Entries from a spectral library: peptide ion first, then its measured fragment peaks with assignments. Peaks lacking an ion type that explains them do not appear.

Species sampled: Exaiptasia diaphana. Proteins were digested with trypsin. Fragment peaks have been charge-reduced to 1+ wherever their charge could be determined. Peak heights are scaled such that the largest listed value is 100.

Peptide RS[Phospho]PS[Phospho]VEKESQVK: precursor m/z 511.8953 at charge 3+
129.102: 100 [y1-H2O]
130.086: 22 [y1-NH3]
147.113: 47 [y1]
324.107: 55 [b2]
359.708: 39 [y6²⁺]
461.272: 38 [y4]
490.182: 22 [b4-H3PO4]
506.219: 22 [precursor-NH3³⁺]
589.252: 39 [b5-H3PO4]
590.313: 82 [y5]
718.291: 48 [b6-H3PO4]
718.407: 35 [y6]
829.440: 29 [y7-H2O]
1112.589: 23 [y10-H3PO4]
Conf.: very strong